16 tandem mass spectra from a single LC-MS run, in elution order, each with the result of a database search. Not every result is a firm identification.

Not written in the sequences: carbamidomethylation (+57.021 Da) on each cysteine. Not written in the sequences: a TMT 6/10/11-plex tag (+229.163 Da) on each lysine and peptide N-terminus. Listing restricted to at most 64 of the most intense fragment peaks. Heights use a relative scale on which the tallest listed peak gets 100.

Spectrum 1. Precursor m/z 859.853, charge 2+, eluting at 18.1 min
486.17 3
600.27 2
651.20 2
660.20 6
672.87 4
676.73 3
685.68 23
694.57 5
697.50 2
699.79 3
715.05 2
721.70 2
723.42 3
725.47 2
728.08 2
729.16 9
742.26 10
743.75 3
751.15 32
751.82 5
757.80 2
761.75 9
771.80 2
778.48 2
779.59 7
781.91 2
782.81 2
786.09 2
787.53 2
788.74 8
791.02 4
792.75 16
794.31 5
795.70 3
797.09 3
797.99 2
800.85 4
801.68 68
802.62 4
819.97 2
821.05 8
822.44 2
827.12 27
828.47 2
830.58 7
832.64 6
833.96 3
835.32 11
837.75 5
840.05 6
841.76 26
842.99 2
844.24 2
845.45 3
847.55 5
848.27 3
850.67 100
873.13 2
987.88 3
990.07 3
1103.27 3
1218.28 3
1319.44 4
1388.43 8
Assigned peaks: 486.17 = b4, 600.27 = b6, 729.16 = b7, 835.32 = y8-H3PO4, 845.45 = a9, 850.67 = parent-H2O 2+, 1319.44 = b13, 1388.43 = b14-H3PO4
Candidate sequences:
#1 AGGAGGEGSDDDTS(ph)LT, probability 0.90
#2 AGGAGGEGSDDDT(ph)SLT, probability 0.05
Modified residues: phosphorylation on S14 | Calculated monoisotopic mass: 1717.6883 Da | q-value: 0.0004 | Species: Mus musculus | Measured neutral mass: 1717.691 Da | Order not shown by the fragments: A1-A4, G8-T13, S14-T16

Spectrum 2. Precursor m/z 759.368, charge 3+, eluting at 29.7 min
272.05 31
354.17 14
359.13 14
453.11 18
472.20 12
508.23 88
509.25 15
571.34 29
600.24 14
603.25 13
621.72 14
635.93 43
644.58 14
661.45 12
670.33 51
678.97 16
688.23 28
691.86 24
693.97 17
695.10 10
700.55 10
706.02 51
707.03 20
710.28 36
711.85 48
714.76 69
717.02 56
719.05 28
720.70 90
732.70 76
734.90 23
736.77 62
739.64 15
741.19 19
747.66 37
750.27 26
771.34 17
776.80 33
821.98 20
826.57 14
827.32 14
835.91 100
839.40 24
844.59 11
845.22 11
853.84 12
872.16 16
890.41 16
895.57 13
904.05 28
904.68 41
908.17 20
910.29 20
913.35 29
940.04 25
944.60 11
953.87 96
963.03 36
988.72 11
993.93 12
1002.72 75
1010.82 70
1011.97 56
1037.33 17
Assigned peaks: 272.05 = y2, 354.17 = y3-NH3, 359.13 = b1, 472.20 = b2, 508.23 = y4, 509.25 = y4 iso1, 571.34 = b8 2+, 600.24 = b3, 635.93 = b9 2+, 670.33 = b10-H3PO4 2+, 771.34 = b5, 776.80 = b11 2+, 835.91 = b13-H3PO4 2+, 839.40 = y7, 904.68 = b14-H3PO4 2+, 944.60 = b14-H2O 2+, 953.87 = b14 2+ or b15-H3PO4 2+, 1002.72 = b16-H3PO4 2+ or b15 2+
Candidate sequences:
#1 EIQNGTLRES(ph)DSEHVPR, probability 0.80
#2 EIQNGTLRESDS(ph)EHVPR, probability 0.20
Species: Mus musculus | Measured neutral mass: 2275.082 Da

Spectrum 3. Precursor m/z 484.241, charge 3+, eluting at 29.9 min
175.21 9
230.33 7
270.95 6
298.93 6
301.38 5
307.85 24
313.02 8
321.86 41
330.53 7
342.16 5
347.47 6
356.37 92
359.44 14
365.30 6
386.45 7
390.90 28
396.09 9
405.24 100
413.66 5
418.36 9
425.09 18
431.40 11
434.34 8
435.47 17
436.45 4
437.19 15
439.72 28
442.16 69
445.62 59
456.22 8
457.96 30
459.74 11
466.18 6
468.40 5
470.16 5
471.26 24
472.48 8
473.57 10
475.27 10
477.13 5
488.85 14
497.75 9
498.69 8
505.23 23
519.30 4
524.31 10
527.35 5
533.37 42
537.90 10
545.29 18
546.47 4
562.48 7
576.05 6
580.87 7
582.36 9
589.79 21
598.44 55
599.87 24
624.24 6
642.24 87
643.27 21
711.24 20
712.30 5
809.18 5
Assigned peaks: 175.21 = y1, 321.86 = y6 2+, 342.16 = y3-NH3, 365.30 = y7 2+, 396.09 = b5-H2O 2+, 405.24 = b5 2+, 468.40 = y9-H3PO4 2+, 533.37 = b9-H3PO4 2+, 537.90 = b8-H2O 2+, 545.29 = y5, 546.47 = y5 iso1, 582.36 = b9 2+, 589.79 = b10-H3PO4 2+, 642.24 = y6, 643.27 = y6 iso1, 711.24 = b5-H3PO4 or y7-H2O, 809.18 = b5
Candidate sequences:
#1 GMS(ph)HSPSVALR, probability 0.60
#2 GMSHS(ph)PSVALR, probability 0.30
#3 GMSHSPS(ph)VALR, probability 0.10
Species: Mus musculus | Measured neutral mass: 1449.701 Da

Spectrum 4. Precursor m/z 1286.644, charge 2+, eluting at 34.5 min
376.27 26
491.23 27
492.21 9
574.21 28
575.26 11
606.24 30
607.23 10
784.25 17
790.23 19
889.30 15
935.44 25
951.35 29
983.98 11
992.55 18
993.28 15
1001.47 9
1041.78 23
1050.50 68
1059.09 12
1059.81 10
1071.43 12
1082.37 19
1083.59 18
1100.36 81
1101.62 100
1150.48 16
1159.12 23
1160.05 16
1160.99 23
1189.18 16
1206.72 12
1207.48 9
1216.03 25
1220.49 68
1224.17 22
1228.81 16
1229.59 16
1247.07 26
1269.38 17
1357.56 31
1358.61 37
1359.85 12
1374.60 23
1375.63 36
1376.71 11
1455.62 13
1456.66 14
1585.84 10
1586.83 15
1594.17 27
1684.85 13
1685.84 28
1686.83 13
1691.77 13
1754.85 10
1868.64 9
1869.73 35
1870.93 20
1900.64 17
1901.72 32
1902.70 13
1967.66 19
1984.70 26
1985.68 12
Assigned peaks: 376.27 = y1, 491.23 = y2, 492.21 = y2 iso1, 574.21 = b3, 575.26 = b3 iso1, 606.24 = y3, 607.23 = y3 iso1, 784.25 = b5, 790.23 = y5-H3PO4, 889.30 = y6-H3PO4, 951.35 = y12 2+, 983.98 = b13 2+, 992.55 = b14-H3PO4 2+, 1050.50 = b15-H3PO4 2+, 1082.37 = b8-H2O, 1100.36 = b8, 1374.60 = y8-H3PO4, 1455.62 = y8-NH3, 1456.66 = y8-NH3 iso1, 1585.84 = b10, 1684.85 = b11, 1901.72 = y12, 1902.70 = y12 iso1
Candidate sequences:
#1 SQEPISNDQKVS(ph)DDDK, probability 0.99
Modified residues: phosphorylation on S12 | Calculated monoisotopic mass: 2571.2674 Da | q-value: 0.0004 | Species: Mus musculus | Measured neutral mass: 2571.273 Da | Order not shown by the fragments: S1-E3, S6-D8, Q9-K10, S12-D13

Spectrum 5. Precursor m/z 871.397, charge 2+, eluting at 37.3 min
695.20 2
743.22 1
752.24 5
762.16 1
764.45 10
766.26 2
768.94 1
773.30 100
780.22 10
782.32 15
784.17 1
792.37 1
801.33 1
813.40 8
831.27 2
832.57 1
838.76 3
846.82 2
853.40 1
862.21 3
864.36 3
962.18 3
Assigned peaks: 752.24 = a5, 780.22 = b5, 864.36 = y7-H3PO4
Candidate sequences:
#1 GSYQDS(ph)LRAS(ph)IR, probability 0.40
#2 GS(ph)YQDSLRAS(ph)IR, probability 0.10
#3 GS(ph)YQDS(ph)LRASIR, probability 0.05
#4 something else, probability 0.45
Measured neutral mass: 1740.779 Da

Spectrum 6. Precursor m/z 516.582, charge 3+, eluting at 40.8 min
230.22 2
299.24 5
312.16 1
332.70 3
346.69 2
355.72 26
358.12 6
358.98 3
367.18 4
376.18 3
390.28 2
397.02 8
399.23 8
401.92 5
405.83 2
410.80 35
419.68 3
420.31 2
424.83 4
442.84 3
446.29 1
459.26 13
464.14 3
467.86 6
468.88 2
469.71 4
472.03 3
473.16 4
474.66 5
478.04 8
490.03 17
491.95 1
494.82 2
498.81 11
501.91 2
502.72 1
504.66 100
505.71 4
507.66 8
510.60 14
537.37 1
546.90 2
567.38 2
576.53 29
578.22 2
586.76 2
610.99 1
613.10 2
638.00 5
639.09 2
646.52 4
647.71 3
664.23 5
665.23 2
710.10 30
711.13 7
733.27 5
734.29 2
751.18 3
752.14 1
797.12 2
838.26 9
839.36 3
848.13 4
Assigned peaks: 355.72 = y6 2+, 399.23 = y7 2+, 410.80 = b6-H2O 2+, 459.26 = b7-H2O 2+, 464.14 = b2, 510.60 = parent-H2O 3+, 567.38 = y11-H3PO4 2+, 613.10 = y5, 664.23 = b4, 665.23 = b4 iso1, 710.10 = y6, 711.13 = y6 iso1, 733.27 = b5-H2O, 734.29 = b5-H2O iso1, 751.18 = b5, 752.14 = b5 iso1, 838.26 = b6, 839.36 = b6 iso1
Candidate sequences:
#1 SFISSSPS(ph)SPSR, probability 0.50
#2 SFISSSPSS(ph)PSR, probability 0.40
#3 SFISSSPSSPS(ph)R, probability 0.05
Species: Mus musculus | Measured neutral mass: 1546.724 Da

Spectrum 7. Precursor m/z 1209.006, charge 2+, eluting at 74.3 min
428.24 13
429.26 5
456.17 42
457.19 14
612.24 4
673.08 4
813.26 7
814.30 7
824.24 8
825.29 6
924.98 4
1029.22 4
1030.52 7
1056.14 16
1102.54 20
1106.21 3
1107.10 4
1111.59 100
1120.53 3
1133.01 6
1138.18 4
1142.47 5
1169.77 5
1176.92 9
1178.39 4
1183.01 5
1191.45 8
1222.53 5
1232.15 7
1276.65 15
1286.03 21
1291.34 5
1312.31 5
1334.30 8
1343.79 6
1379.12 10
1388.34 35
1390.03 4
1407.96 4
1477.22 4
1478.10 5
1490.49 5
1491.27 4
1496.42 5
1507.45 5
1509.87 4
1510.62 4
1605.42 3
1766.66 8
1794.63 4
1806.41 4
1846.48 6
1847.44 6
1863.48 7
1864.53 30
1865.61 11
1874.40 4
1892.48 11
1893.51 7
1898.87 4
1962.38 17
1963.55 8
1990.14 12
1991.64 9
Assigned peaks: 428.24 = b2, 429.26 = b2 iso1, 456.17 = y4, 457.19 = y4 iso1, 612.24 = b4, 813.26 = y7, 824.24 = b6, 1106.21 = b8, 1388.34 = b10, 1794.63 = y16-H3PO4, 1846.48 = b14, 1847.44 = b14 iso1, 1863.48 = b15-H3PO4, 1874.40 = y16-H2O, 1892.48 = y16, 1893.51 = y16 iso1
Candidate sequences:
#1 VVPSPDS(ph)DS(ph)DTDLEDPSPR, probability 0.60
#2 VVPS(ph)PDSDS(ph)DTDLEDPSPR, probability 0.20
#3 VVPS(ph)PDS(ph)DSDTDLEDPSPR, probability 0.10
#4 VVPSPDS(ph)DSDT(ph)DLEDPSPR, probability 0.05
Species: Mus musculus | Measured neutral mass: 2415.997 Da

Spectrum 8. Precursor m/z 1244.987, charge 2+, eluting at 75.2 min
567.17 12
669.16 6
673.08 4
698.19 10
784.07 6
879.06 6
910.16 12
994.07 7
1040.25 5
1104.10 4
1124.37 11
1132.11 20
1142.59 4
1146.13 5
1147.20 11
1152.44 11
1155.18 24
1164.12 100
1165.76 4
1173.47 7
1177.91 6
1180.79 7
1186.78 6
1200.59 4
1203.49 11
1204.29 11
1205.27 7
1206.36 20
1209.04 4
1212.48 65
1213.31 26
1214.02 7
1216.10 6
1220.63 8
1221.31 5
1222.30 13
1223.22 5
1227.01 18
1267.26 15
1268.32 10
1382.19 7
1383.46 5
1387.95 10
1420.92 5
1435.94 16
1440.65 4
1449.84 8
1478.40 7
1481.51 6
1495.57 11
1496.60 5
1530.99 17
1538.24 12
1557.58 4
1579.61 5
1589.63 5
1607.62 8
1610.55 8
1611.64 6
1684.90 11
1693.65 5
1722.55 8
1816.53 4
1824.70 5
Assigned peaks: 567.17 = y5, 879.06 = b5, 994.07 = b6, 1124.37 = b8-H3PO4, 1222.30 = b8, 1223.22 = b8 iso1, 1267.26 = y11, 1268.32 = y11 iso1, 1478.40 = y13-NH3, 1495.57 = y13, 1496.60 = y13 iso1, 1589.63 = b11, 1610.55 = y14, 1611.64 = y14 iso1, 1824.70 = b14-H3PO4
Candidate sequences:
#1 S(ph)M(ox)GYDDLDYGM(ox)MSDYGTAR, probability 0.60
#2 S(ph)M(ox)GYDDLDYGMM(ox)SDYGTAR, probability 0.25
#3 something else, probability 0.15
Measured neutral mass: 2487.959 Da

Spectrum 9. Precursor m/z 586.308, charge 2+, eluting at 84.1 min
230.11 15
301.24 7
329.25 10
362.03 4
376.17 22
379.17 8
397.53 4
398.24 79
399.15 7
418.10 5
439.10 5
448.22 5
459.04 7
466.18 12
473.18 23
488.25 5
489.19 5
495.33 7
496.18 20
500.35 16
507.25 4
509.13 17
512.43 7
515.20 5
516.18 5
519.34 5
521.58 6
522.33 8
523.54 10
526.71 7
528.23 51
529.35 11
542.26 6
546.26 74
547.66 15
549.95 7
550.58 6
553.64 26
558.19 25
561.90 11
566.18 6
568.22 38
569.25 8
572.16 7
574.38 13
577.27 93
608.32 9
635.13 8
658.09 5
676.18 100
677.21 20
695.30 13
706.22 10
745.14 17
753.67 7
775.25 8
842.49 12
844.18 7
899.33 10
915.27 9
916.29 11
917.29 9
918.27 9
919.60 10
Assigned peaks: 301.24 = a1, 329.25 = b1, 379.17 = y3, 398.24 = b2-H3PO4, 399.15 = b2-H3PO4 iso1, 448.22 = y4-H2O, 466.18 = y4, 495.33 = b3-H3PO4, 496.18 = b2, 577.27 = parent-H2O 2+, 608.32 = b4-H3PO4, 676.18 = y6, 677.21 = y6 iso1, 695.30 = b5-H3PO4, 706.22 = b4, 775.25 = b5-H2O, 842.49 = b6-H3PO4, 899.33 = b7-H3PO4
Candidate sequences:
#1 VS(ph)PLSFGR, probability 0.99
Modified residues: phosphorylation on S2 | Calculated monoisotopic mass: 1170.6001 Da | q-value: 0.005 | Species: Mus musculus | Measured neutral mass: 1170.601 Da | Order not shown by the fragments: P3-L4, F6-R8

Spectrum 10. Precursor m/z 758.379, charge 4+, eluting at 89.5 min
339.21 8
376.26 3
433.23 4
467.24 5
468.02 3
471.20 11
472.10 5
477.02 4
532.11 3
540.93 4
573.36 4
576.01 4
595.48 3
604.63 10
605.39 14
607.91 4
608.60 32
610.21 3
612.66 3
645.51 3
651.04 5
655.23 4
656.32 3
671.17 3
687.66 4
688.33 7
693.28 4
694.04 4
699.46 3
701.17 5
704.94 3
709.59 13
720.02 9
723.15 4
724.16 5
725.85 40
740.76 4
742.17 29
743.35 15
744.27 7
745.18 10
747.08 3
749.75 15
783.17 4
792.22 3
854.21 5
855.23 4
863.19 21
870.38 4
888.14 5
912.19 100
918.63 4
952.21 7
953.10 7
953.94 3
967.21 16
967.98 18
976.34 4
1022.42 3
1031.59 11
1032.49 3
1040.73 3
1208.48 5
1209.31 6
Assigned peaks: 471.20 = b2, 604.63 = b9 2+, 608.60 = y17 3+, 655.23 = b4, 742.17 = b5, 743.35 = b5 iso1, 783.17 = y7, 863.19 = y16 2+, 870.38 = y8, 912.19 = y17 2+, 1031.59 = b18-H3PO4 2+ or y19-NH3 2+, 1208.48 = b9
Candidate sequences:
#1 QIPSSPLQQPAS(ph)PNHPGDSPLPTEAR, probability 0.75
#2 QIPSSPLQQPASPNHPGDS(ph)PLPTEAR, probability 0.15
Species: Mus musculus | Measured neutral mass: 3029.487 Da

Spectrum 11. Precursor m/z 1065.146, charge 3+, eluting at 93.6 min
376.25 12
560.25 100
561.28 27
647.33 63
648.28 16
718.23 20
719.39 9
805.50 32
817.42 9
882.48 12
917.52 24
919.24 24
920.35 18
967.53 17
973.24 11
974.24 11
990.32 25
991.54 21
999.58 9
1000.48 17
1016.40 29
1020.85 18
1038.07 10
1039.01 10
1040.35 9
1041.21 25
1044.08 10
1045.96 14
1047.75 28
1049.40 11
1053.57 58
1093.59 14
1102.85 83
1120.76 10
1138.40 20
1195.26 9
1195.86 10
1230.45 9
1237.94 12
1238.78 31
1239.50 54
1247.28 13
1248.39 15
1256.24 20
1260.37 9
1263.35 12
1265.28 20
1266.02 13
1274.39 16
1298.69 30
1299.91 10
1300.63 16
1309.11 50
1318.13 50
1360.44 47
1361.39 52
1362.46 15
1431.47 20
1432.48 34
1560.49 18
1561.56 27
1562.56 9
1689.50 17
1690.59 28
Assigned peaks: 376.25 = y1, 560.25 = y3, 561.28 = y3 iso1, 647.33 = y4, 648.28 = y4 iso1, 718.23 = y5, 719.39 = y5 iso1, 805.50 = y6, 817.42 = y14 2+, 917.52 = y16 2+, 919.24 = y7, 920.35 = y7 iso1, 974.24 = y17 2+, 990.32 = b6 or y8, 1038.07 = y18 2+, 1045.96 = b16 2+, 1053.57 = b17-H3PO4 2+, 1093.59 = y19-H2O 2+ or b17-H2O 2+, 1102.85 = y19 2+ or b17 2+, 1138.40 = b18 2+, 1195.26 = b19 2+, 1238.78 = b20 2+, 1247.28 = b8, 1274.39 = b21 2+, 1360.44 = b9, 1431.47 = b10, 1560.49 = b11, 1689.50 = b12
Candidate sequences:
#1 FDDS(ph)DTEQIAEEGDDNLANSASPSK, probability 0.75
#2 FDDSDT(ph)EQIAEEGDDNLANSASPSK, probability 0.25
Species: Mus musculus | Measured neutral mass: 3192.416 Da

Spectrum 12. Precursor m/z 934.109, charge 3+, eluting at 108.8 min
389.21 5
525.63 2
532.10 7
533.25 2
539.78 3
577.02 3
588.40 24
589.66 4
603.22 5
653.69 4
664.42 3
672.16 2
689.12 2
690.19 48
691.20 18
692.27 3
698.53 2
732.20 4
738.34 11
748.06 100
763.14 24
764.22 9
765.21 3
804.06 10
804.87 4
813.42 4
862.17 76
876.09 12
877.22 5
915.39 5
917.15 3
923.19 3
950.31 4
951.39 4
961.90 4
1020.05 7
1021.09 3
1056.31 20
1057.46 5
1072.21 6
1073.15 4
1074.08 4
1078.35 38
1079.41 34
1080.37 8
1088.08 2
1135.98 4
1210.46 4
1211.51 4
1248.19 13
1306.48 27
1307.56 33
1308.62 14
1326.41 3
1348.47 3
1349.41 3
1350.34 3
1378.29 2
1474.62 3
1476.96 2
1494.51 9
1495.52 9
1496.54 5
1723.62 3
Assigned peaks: 532.10 = y5, 533.25 = y5 iso1, 577.02 = b3, 588.40 = b8 2+, 603.22 = y6, 672.16 = b4-H2O, 690.19 = b4, 691.20 = b4 iso1, 738.34 = b11 2+, 748.06 = y14 2+, 763.14 = y7, 764.22 = y7 iso1, 804.06 = y15-H2O 2+, 862.17 = y16 2+, 876.09 = y8, 877.22 = y8 iso1, 950.31 = b6, 1056.31 = y19 2+, 1072.21 = y10, 1073.15 = y10 iso1, 1078.35 = b7, 1306.48 = b9, 1326.41 = y12, 1474.62 = b11, 1494.51 = y14, 1495.52 = y14 iso1
Candidate sequences:
#1 VM(ox)TIPYQPMPASS(ph)PVICAGGQDR, probability 0.90
#2 VM(ox)TIPYQPMPAS(ph)SPVICAGGQDR, probability 0.10
Modified residues: oxidation on M2 and phosphorylation on S13 | Calculated monoisotopic mass: 2799.2998 Da | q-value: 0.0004 | Species: Mus musculus | Measured neutral mass: 2799.305 Da | Order not shown by the fragments: V1-T3, P5-Y6, P10-A11, S12-S13, P14-V15, G19-R23

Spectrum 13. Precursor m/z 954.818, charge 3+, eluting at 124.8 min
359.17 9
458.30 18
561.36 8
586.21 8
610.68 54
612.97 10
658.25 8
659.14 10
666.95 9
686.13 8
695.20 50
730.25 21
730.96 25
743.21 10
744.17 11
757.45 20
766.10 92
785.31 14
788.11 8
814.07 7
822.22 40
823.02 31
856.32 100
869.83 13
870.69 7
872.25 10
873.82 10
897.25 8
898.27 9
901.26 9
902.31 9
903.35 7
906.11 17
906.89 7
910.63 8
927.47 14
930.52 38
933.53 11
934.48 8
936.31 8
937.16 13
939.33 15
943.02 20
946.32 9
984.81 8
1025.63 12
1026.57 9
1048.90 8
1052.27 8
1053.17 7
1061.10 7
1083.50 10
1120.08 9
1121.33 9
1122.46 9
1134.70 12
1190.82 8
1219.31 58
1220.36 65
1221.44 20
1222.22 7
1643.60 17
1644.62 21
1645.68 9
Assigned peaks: 359.17 = b1, 561.36 = y11-H3PO4 2+, 610.68 = y11 2+, 666.95 = y12 2+, 730.25 = b12 2+, 766.10 = b13 2+, 822.22 = b14 2+, 910.63 = y18-H3PO4 2+, 927.47 = b7-H2O, 1219.31 = y11
Candidate sequences:
#1 EPTSVSDSENIAAIPSPVTS(ph)PVLSR, probability 0.40
#2 EPTSVSDSENIAAIPS(ph)PVTSPVLSR, probability 0.30
#3 EPTSVSDSENIAAIPSPVT(ph)SPVLSR, probability 0.15
#4 something else, probability 0.15
Species: Mus musculus | Measured neutral mass: 2861.432 Da

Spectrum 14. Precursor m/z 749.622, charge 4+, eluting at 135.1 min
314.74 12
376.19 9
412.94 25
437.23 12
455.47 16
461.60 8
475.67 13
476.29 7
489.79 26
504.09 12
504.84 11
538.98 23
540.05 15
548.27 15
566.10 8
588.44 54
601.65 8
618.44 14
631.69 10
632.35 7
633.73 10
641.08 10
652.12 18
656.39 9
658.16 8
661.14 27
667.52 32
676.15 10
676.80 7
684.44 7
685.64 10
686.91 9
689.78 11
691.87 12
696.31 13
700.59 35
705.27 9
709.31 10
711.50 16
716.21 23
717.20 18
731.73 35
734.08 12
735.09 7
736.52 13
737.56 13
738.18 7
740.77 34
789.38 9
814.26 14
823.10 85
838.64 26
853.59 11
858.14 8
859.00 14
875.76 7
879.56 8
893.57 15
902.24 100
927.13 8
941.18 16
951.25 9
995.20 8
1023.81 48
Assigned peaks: 437.23 = y3, 566.10 = y4, 656.39 = b4-H3PO4, 676.15 = b12-H3PO4 2+, 789.38 = b14-H3PO4 2+, 823.10 = y14 2+, 838.64 = b14 2+, 902.24 = y16 2+, 995.20 = y18 2+, 1023.81 = y19 2+
Candidate sequences:
#1 YPS(ph)PPVGSVSAPNLPTAEENLEYVR, probability 0.85
#2 Y(ph)PSPPVGSVSAPNLPTAEENLEYVR, probability 0.05
Modified residues: phosphorylation on S3 | Calculated monoisotopic mass: 2994.4579 Da | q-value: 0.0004 | Species: Mus musculus | Measured neutral mass: 2994.459 Da | Order not shown by the fragments: Y1-V6, S8-V9, S10-A11, P12-L14, P15-L21, Y23-R25

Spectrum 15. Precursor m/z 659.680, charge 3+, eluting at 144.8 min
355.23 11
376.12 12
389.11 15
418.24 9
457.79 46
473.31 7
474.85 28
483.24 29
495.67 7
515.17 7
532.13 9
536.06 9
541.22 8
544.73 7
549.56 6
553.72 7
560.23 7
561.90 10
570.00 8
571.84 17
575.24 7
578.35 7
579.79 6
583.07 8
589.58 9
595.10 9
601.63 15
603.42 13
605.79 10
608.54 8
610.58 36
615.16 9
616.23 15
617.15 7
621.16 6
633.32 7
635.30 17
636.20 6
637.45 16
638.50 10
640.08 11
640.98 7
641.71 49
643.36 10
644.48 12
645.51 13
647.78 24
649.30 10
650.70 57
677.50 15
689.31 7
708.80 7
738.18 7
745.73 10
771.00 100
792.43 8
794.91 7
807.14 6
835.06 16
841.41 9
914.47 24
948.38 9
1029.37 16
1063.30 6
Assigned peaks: 389.11 = y3, 457.79 = y8 2+, 483.24 = b8-H3PO4 2+, 515.17 = y9 2+, 532.13 = b8 2+ or b9-H3PO4 2+, 541.22 = b4-H3PO4, 571.84 = y10 2+ or b9-H2O 2+, 575.24 = b10-H3PO4 2+, 615.16 = y5 or b10-H2O 2+, 689.31 = b12-H3PO4 2+, 738.18 = b12 2+, 745.73 = b13-H3PO4 2+, 794.91 = b13 2+, 835.06 = b6, 914.47 = y8, 948.38 = b7, 1029.37 = y9, 1063.30 = b8
Candidate sequences:
#1 GNAS(ph)PVLDPSDLILTR, probability 0.90
Modified residues: phosphorylation on S4 | Calculated monoisotopic mass: 1976.0183 Da | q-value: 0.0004 | Species: Mus musculus | Measured neutral mass: 1976.018 Da | Order not shown by the fragments: G1-V6, P9-L12, L14-R16

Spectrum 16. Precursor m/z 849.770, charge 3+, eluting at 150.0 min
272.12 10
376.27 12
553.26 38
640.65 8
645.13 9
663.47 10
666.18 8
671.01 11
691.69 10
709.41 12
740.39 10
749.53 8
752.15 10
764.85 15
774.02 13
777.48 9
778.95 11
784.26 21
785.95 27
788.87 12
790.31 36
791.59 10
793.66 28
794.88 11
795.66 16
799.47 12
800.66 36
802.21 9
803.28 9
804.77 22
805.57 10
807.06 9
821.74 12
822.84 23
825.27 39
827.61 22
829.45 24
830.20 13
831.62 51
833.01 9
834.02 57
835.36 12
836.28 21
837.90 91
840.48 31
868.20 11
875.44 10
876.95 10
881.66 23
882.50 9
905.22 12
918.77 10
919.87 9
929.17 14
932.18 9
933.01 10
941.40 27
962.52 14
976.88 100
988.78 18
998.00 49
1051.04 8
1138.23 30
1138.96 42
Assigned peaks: 272.12 = y2, 553.26 = y5, 666.18 = y6, 691.69 = y13 2+, 777.48 = y7-H2O, 825.27 = b6-H3PO4, 836.28 = b5, 876.95 = b14 2+, 941.40 = b15 2+, 976.88 = y18 2+, 998.00 = b16 2+, 1138.23 = b20-H3PO4 2+, 1138.96 = b19 2+
Candidate sequences:
#1 TS(ph)PQLSENLGTSDLELPAIPR, probability 0.80
#2 something else, probability 0.20
Measured neutral mass: 2546.288 Da

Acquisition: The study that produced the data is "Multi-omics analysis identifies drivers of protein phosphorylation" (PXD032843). Sample species: Mus musculus. Sample details: strain: Collaborative Cross strains (mixed in multiplex); material: liver; treatment: fasted 6 hours; extract: Fe-NTA phosphopeptide enrichment; multiplexed samples: male and female mice of 58 Collaborative Cross strains plus pooled reference. Proteins were cut into peptides with trypsin. MS2 fragmentation method: CID. Fragment masses are of low resolution, good to about 0.5 m/z.